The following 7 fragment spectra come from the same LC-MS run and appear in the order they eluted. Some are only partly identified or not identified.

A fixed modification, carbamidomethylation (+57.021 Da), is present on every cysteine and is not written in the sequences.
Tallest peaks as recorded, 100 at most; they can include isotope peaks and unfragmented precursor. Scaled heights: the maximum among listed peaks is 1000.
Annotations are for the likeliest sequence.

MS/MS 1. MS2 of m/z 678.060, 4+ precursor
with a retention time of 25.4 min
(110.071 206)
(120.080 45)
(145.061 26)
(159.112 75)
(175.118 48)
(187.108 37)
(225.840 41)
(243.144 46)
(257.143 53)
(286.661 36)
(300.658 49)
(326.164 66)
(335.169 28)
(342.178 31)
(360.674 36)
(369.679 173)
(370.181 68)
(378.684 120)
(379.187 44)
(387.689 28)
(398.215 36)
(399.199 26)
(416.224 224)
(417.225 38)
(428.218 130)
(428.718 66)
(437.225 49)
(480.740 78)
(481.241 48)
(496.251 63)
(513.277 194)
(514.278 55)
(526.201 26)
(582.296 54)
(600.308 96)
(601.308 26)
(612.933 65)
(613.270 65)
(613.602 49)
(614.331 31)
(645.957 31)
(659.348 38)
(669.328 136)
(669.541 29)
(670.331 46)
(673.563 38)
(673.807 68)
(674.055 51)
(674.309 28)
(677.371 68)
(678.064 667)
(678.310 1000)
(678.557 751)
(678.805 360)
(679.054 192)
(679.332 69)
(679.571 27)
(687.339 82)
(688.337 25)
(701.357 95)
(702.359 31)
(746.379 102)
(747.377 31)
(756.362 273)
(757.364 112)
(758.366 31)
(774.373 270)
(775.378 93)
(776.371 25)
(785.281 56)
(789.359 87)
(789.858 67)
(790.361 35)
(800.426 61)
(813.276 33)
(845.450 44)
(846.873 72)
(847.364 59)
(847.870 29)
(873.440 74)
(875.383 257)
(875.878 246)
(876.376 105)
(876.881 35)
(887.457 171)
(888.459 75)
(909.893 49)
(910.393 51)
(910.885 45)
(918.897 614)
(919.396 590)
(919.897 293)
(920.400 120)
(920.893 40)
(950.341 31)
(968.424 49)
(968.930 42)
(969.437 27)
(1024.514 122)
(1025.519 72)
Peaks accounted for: 175.118: y1, 614.331: y6, 701.357: y7, 800.426: y8, 887.457: y9, 1024.514: y10, 342.178: y10(3+), 789.359: y15(2+), 846.873: y16(2+), 875.383: y17(2+), 918.897: y18(2+), 612.933: y18(3+), 968.424: y19(2+), 645.957: y19(3+), 416.224: b4, 513.277: b5, 257.143: b5(2+), 600.308: b6, 300.658: b6(2+), 687.339: b7, 774.373: b8, 387.689: b8(2+), 873.440: b9, 437.225: b9(2+), 480.740: b10(2+), 909.893: y18-H2O(2+), 398.215: b4-H2O, 399.199: b4-NH3, 496.251: b5-NH3, 582.296: b6-H2O, 669.328: b7-H2O, 335.169: b7-H2O(2+), 756.362: b8-H2O, 378.684: b8-H2O(2+), 428.218: b9-H2O(2+), 659.348: a7, 746.379: a8, 845.450: a9, 673.563: prec-H2O(4+), 673.807: prec-NH3(4+), 678.064: prec(4+), 145.061: int(SG), 159.112: int(SV-CO), 187.108: int(SV), 110.071: immonium H, 120.080: immonium F, 379.187: b8-H2O(2+) isotope, 417.225: b4 isotope, 428.718: b9-H2O(2+) isotope, 481.241: b10(2+) isotope, 514.278: b5 isotope, 601.308: b6 isotope, 613.270: y18(3+) isotope, 613.602: y18(3+) 2nd isotope, 670.331: b7-H2O isotope, 674.055: prec-NH3(4+) isotope, 674.309: prec-NH3(4+) 2nd isotope, 678.310: prec(4+) isotope, 678.557: prec(4+) 2nd isotope, 678.805: prec(4+) 3rd isotope, 688.337: b7 isotope, 702.359: y7 isotope, 747.377: a8 isotope, 757.364: b8-H2O isotope, 758.366: b8-H2O 2nd isotope, 775.378: b8 isotope, 789.858: y15(2+) isotope, 790.361: y15(2+) 2nd isotope, 875.878: y17(2+) isotope, 876.376: y17(2+) 2nd isotope, 876.881: y17(2+) 3rd isotope, 888.459: y9 isotope, 910.393: y18-H2O(2+) isotope, 919.396: y18(2+) isotope, 919.897: y18(2+) 2nd isotope, 920.400: y18(2+) 3rd isotope, 968.930: y19(2+) isotope, 969.437: y19(2+) 2nd isotope, 1025.519: y10 isotope
Best candidate: RATSPSSSVSGDFD[Dehydrated]DGHHSVSTPGPSR
Est. probability: 45%
Next best: RATSPSSSVSGDFDD[Dehydrated]GHHSVSTPGPSR (confidence 45%)
The peaks do not settle the modification site.

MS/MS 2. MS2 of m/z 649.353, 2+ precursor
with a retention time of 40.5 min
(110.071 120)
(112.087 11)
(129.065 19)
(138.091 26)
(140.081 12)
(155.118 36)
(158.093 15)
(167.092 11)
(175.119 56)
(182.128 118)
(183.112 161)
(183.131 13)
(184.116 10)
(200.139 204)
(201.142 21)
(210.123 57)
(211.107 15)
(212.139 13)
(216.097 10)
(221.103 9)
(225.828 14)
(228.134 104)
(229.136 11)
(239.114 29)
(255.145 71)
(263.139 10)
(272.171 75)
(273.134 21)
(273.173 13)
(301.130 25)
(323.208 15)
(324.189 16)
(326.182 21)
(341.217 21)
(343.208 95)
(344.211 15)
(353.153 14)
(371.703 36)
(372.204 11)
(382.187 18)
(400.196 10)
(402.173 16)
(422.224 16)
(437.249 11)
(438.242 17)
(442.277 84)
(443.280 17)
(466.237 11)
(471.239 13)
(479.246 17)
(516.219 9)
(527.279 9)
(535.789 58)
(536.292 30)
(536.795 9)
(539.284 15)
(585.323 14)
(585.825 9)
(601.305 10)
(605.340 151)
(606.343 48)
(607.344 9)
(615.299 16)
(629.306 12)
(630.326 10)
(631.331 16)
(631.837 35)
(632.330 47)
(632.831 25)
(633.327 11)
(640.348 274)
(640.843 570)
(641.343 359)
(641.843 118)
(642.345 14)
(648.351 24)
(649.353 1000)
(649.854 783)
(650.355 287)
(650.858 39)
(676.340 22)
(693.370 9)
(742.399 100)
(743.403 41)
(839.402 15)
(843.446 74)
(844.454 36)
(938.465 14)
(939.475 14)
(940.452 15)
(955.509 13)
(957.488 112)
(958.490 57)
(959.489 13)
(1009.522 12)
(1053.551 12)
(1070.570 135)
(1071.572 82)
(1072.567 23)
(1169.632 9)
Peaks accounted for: 175.119: y1, 272.171: y2, 343.208: y3, 442.277: y4, 605.340: y5, 742.399: y6, 371.703: y6(2+), 843.446: y7, 422.224: y7(2+), 957.488: y8, 479.246: y8(2+), 1070.570: y9, 535.789: y9(2+), 1169.632: y10, 585.323: y10(2+), 228.134: b2, 341.217: b3, 693.370: b6, 158.093: y1-NH3, 255.145: y2-NH3, 326.182: y3-NH3, 1053.551: y9-NH3, 527.279: y9-NH3(2+), 210.123: b2-H2O, 211.107: b2-NH3, 323.208: b3-H2O, 324.189: b3-NH3, 437.249: b4-H2O, 539.284: b5-NH3, 676.340: b6-NH3, 839.402: b7-NH3, 938.465: b8-NH3, 200.139: a2, 640.348: prec-H2O(2+), 640.843: prec-NH3(2+), 649.353: prec(2+), 216.097: int(NT), 221.103: int(TH-H2O), 239.114: int(TH), 263.139: int(YV), 273.134: int(HY-CO), 301.130: int(HY), 400.196: int(HYV), 466.237: int(LNTH), 516.219: int(NTHY), 110.071: immonium H, 112.087: immonium R-NH3, 201.142: a2 isotope, 229.136: b2 isotope, 273.173: y2 isotope, 344.211: y3 isotope, 372.204: y6(2+) isotope, 443.280: y4 isotope, 536.292: y9(2+) isotope, 536.795: y9(2+) 2nd isotope, 585.825: y10(2+) isotope, 606.343: y5 isotope, 607.344: y5 2nd isotope, 641.343: prec-NH3(2+) isotope, 641.843: prec-NH3(2+) 2nd isotope, 642.345: prec-NH3(2+) 3rd isotope, 649.854: prec(2+) isotope, 650.355: prec(2+) 2nd isotope, 650.858: prec(2+) 3rd isotope, 743.403: y6 isotope, 844.454: y7 isotope, 939.475: b8-NH3 isotope, 958.490: y8 isotope, 959.489: y8 2nd isotope, 1071.572: y9 isotope, 1072.567: y9 2nd isotope
Best candidate: QVLNTHYVAPR
Est. probability: 99%
Chemical formula: C58H92N18O16 | Share of listed intensity explained: 89% | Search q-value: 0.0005

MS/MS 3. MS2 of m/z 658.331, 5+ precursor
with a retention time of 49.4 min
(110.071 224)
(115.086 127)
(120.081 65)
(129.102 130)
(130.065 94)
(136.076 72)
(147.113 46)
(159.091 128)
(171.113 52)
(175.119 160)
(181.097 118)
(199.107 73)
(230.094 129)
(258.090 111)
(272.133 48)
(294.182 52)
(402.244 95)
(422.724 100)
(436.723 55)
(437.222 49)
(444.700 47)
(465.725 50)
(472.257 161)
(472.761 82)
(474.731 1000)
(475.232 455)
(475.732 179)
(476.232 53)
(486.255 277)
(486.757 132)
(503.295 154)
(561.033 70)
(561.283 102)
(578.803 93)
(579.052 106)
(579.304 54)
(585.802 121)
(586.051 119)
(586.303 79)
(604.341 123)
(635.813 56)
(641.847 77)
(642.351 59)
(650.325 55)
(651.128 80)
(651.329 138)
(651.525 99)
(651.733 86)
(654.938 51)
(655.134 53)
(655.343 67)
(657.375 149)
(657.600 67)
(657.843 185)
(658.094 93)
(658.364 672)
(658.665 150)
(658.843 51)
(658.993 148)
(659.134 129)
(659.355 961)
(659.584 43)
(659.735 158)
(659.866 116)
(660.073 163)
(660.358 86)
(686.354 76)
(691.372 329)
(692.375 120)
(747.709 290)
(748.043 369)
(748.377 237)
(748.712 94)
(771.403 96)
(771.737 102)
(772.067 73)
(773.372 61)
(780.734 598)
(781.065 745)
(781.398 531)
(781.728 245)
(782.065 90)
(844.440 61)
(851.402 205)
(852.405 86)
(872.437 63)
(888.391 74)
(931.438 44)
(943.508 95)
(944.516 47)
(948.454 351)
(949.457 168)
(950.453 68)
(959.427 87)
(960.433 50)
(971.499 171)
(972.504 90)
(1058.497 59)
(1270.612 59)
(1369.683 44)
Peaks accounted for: 175.119: y1, 402.244: y3, 503.295: y4, 604.341: y5, 691.372: y6, 851.402: y7, 948.454: y8, 474.731: y8(2+), 686.354: b6, 872.437: b7, 436.723: b7(2+), 971.499: b8, 486.255: b8(2+), 641.847: b11(2+), 747.709: b20(3+), 780.734: b21(3+), 272.133: y2-NH3, 931.438: y8-NH3, 465.725: y8-H2O(2+), 658.364: a6, 844.440: a7, 943.508: a8, 171.113: int(AV), 181.097: int(PT-H2O), 199.107: int(PT), 230.094: int(PC-CO), 258.090: int(PC), 110.071: immonium H, 159.091: immonium W, 437.222: b7(2+) isotope, 475.232: y8(2+) isotope, 475.732: y8(2+) 2nd isotope, 476.232: y8(2+) 3rd isotope, 486.757: b8(2+) isotope, 642.351: b11(2+) isotope, 692.375: y6 isotope, 748.043: b20(3+) isotope, 748.377: b20(3+) 2nd isotope, 748.712: b20(3+) 3rd isotope, 781.065: b21(3+) isotope, 781.398: b21(3+) 2nd isotope, 781.728: b21(3+) 3rd isotope, 852.405: y7 isotope, 944.516: a8 isotope, 949.457: y8 isotope, 950.453: y8 2nd isotope, 972.504: b8 isotope
Best candidate: AKRN[Deamidated]SQWVPTLPNSSHHLDAVPCSTTINR
Est. probability: 75%
Next best: AKRNSQ[Deamidated]WVPTLPNSSHHLDAVPCSTTINR (confidence 15%)
The peaks do not settle the modification site.

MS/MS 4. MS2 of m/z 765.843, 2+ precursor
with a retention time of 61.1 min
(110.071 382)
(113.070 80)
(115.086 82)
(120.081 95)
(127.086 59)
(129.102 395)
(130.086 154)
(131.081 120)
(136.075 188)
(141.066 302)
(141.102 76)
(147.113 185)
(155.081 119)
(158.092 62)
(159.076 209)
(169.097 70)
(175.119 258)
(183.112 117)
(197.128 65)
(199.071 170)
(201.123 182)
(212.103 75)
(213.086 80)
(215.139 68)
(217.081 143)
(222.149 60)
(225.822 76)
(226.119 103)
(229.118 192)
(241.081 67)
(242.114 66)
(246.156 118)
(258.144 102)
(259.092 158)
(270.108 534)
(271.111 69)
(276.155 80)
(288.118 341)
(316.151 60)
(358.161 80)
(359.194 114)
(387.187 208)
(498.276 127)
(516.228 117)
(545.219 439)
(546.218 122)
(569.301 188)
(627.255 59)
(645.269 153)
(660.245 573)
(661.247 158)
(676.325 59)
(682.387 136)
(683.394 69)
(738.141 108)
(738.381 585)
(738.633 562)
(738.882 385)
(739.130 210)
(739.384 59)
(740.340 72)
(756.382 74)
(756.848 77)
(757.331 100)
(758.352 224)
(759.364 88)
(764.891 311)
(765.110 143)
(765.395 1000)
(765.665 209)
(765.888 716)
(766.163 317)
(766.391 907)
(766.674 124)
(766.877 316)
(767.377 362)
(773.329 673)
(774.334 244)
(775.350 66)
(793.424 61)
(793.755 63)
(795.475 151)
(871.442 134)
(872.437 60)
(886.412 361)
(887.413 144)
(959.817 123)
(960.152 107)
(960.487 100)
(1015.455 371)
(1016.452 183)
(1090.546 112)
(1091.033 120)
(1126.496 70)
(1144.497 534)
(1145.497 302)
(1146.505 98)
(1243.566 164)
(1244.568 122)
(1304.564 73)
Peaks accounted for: 147.113: y1, 276.155: y2, 545.219: y5, 660.245: y6, 773.329: y7, 886.412: y8, 1015.455: y9, 1144.497: y10, 1243.566: y11, 159.076: b2, 288.118: b3, 387.187: b4, 516.228: b5, 645.269: b6, 758.352: b7, 871.442: b8, 129.102: y1-H2O, 130.086: y1-NH3, 258.144: y2-H2O, 1126.496: y10-H2O, 141.066: b2-H2O, 270.108: b3-H2O, 627.255: b6-H2O, 740.340: b7-H2O, 131.081: a2, 359.194: a4, 757.331: prec-NH3(2+), 199.071: int(SE-H2O), 201.123: int(EV-CO), 217.081: int(SE), 229.118: int(EV), 241.081: int(EE-H2O), 259.092: int(EE), 316.151: int(SEV), 358.161: int(EVE), 271.111: b3-H2O isotope, 546.218: y5 isotope, 661.247: y6 isotope, 774.334: y7 isotope, 887.413: y8 isotope, 1016.452: y9 isotope, 1145.497: y10 isotope, 1146.505: y10 2nd isotope, 1244.568: y11 isotope
Best candidate: ASEVEEILDGN[Ammonia-loss]DEK
Est. probability: 70%
Next best: something else (confidence 30%)

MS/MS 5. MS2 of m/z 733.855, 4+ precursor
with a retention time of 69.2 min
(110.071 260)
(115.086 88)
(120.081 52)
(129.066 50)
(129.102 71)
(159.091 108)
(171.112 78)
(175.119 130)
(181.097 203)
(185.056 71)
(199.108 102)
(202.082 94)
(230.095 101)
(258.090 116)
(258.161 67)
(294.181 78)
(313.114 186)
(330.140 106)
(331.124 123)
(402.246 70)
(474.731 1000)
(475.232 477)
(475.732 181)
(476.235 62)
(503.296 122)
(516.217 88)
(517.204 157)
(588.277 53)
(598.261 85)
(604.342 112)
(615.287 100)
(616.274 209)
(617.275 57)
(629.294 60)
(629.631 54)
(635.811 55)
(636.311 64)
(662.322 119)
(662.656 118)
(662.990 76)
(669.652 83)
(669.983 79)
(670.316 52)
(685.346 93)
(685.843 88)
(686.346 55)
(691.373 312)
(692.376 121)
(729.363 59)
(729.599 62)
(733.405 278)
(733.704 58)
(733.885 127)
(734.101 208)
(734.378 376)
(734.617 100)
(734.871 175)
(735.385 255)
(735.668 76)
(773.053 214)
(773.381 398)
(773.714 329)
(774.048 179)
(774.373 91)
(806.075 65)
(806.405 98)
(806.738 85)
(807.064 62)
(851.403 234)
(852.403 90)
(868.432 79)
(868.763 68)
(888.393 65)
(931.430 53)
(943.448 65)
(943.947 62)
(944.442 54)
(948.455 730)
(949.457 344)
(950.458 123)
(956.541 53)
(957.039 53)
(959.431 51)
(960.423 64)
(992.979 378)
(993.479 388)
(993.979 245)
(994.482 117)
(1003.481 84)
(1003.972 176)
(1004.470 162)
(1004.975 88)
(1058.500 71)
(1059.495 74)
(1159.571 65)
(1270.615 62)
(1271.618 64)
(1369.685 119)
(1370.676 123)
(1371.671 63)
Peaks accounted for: 175.119: y1, 402.246: y3, 503.296: y4, 604.342: y5, 691.373: y6, 851.403: y7, 948.455: y8, 474.731: y8(2+), 1003.481: y18(2+), 773.053: y21(3+), 806.075: y22(3+), 331.124: b3, 517.204: b4, 616.274: b5, 943.448: b17(2+), 629.294: b17(3+), 992.979: b18(2+), 662.322: b18(3+), 931.430: y8-NH3, 185.056: b2-H2O, 313.114: b3-H2O, 598.261: b5-H2O, 588.277: a5, 729.363: prec-H2O(4+), 729.599: prec-NH3(4+), 171.112: int(AV), 181.097: int(PT-H2O), 199.108: int(PT), 202.082: int(NS), 230.095: int(PC-CO), 258.090: int(PC), 110.071: immonium H, 159.091: immonium W, 475.232: y8(2+) isotope, 475.732: y8(2+) 2nd isotope, 476.235: y8(2+) 3rd isotope, 617.275: b5 isotope, 629.631: b17(3+) isotope, 662.656: b18(3+) isotope, 662.990: b18(3+) 2nd isotope, 692.376: y6 isotope, 773.381: y21(3+) isotope, 773.714: y21(3+) 2nd isotope, 774.048: y21(3+) 3rd isotope, 806.405: y22(3+) isotope, 806.738: y22(3+) 2nd isotope, 852.403: y7 isotope, 943.947: b17(2+) isotope, 944.442: b17(2+) 2nd isotope, 949.457: y8 isotope, 950.458: y8 2nd isotope, 993.479: b18(2+) isotope, 993.979: b18(2+) 2nd isotope, 994.482: b18(2+) 3rd isotope
Best candidate: N[Deamidated]SQWVPTLPNSSHHLDAVPCSTTINR
Est. probability: 65%
Next best: NSQWVPTLPN[Deamidated]SSHHLDAVPCSTTINR (confidence 25%); NSQ[Deamidated]WVPTLPNSSHHLDAVPCSTTINR (confidence 5%)
The peaks do not settle the modification site.

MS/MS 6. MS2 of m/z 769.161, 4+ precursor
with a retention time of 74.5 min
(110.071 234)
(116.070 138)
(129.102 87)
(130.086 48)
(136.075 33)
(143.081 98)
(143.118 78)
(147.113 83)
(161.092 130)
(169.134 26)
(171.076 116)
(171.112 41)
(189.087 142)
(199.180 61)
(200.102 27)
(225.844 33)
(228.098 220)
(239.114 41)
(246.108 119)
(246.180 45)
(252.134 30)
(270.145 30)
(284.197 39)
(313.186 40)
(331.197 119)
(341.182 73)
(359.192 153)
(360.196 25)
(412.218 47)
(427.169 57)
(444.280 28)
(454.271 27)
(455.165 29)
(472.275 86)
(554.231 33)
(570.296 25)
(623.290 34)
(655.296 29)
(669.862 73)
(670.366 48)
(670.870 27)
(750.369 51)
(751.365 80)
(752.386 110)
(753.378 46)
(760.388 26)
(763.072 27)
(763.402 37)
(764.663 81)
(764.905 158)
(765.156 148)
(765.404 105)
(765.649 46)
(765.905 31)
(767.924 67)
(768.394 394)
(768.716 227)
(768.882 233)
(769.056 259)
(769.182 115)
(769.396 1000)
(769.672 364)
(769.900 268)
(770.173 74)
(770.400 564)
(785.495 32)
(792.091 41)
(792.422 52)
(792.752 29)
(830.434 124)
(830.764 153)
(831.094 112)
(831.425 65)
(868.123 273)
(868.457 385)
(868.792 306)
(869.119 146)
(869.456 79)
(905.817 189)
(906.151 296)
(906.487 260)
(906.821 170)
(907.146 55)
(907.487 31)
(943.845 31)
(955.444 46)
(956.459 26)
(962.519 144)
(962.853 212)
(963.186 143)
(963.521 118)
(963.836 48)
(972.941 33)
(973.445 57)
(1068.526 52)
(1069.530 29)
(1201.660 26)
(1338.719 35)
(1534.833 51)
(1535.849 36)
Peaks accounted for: 147.113: y1, 246.180: y2, 785.495: y7, 1201.660: y11, 1338.719: y12, 669.862: y12(2+), 1534.833: y14, 763.072: y22(3+), 792.091: y23(3+), 830.434: y24(3+), 868.123: y25(3+), 905.817: y26(3+), 962.519: y28(3+), 189.087: b2, 246.108: b3, 359.192: b4, 472.275: b5, 129.102: y1-H2O, 130.086: y1-NH3, 171.076: b2-H2O, 228.098: b3-H2O, 341.182: b4-H2O, 454.271: b5-H2O, 161.092: a2, 331.197: a4, 444.280: a5, 764.663: prec-H2O(4+), 764.905: prec-NH3(4+), 143.118: int(GL-CO), 171.112: int(GL), 239.114: int(TH), 284.197: int(GLI), 455.165: int(HD[Dehydrated]GY), 110.071: immonium H, 136.075: immonium Y, 360.196: b4 isotope, 670.366: y12(2+) isotope, 670.870: y12(2+) 2nd isotope, 763.402: y22(3+) isotope, 765.156: prec-NH3(4+) isotope, 765.404: prec-NH3(4+) 2nd isotope, 765.649: prec-NH3(4+) 3rd isotope, 792.422: y23(3+) isotope, 792.752: y23(3+) 2nd isotope, 830.764: y24(3+) isotope, 831.094: y24(3+) 2nd isotope, 831.425: y24(3+) 3rd isotope, 868.457: y25(3+) isotope, 868.792: y25(3+) 2nd isotope, 869.119: y25(3+) 3rd isotope, 906.151: y26(3+) isotope, 906.487: y26(3+) 2nd isotope, 906.821: y26(3+) 3rd isotope, 962.853: y28(3+) isotope, 963.186: y28(3+) 2nd isotope, 963.521: y28(3+) 3rd isotope, 1535.849: y14 isotope
Best candidate: STGLILDSGATHTTAIPVHD[Dehydrated]GYVLQQGIVK
Est. probability: 85%
Next best: something else (confidence 15%)
Chemical formula: C137H221N37O43 | Share of listed intensity explained: 55% | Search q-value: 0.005

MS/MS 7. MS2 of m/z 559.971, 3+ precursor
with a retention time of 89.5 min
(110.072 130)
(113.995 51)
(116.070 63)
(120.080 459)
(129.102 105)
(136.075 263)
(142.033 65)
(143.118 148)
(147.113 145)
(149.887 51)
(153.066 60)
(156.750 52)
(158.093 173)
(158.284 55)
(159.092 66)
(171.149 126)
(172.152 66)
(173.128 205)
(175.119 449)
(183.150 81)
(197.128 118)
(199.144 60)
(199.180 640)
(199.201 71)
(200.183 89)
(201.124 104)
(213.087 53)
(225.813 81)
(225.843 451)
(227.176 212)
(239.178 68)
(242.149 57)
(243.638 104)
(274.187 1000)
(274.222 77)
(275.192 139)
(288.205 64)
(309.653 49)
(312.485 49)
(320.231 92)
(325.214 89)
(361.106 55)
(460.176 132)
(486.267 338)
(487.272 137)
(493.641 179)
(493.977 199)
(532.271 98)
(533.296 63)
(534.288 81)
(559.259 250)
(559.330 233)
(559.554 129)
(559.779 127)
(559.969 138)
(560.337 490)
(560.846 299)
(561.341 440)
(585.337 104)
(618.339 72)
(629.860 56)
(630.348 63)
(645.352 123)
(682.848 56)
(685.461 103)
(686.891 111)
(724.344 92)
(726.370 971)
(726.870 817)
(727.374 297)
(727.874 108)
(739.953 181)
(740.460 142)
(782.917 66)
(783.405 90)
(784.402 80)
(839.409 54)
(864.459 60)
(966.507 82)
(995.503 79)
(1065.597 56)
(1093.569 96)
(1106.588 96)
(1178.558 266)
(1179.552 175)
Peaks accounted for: 175.119: y1, 274.187: y2, 486.267: y4, 243.638: y4(2+), 585.337: y5, 618.339: y11(2+), 682.848: y12(2+), 726.370: y13(2+), 782.917: y14(2+), 227.176: b2, 1093.569: b10, 158.093: y1-NH3, 199.180: a2, 559.969: prec(3+), 171.149: int(VV-CO), 173.128: int(IS-CO), 197.128: int(VP), 199.144: int(VV), 201.124: int(IS), 213.087: int(PD), 200.183: a2 isotope, 275.192: y2 isotope, 487.272: y4 isotope, 726.870: y13(2+) isotope, 727.374: y13(2+) 2nd isotope, 727.874: y13(2+) 3rd isotope
Best candidate: LISEILSESVVPDVR, carrying a sodium ion in place of a proton (+21.982 Da) at an undetermined site
Est. probability: 90%

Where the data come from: Derived from Homo sapiens. PBAF (expressed in Expi293F cells) mixed 1:1 with acetylated nucleosome plus ADP-BeF3, cross-linked with DSS, acetone precipitated, reduced, alkylated, trypsin digested, C18 desalted; EASY-nLC, Q Exactive DDA, pLink2 analysis. The sample: strain: Expi293F; material: purified recombinant PBAF complex bound to acetylated nucleosome; treatment: DSS cross-linking with ADP-BeF3. Enzyme: trypsin. Run on Q Exactive, fragmented with HCD.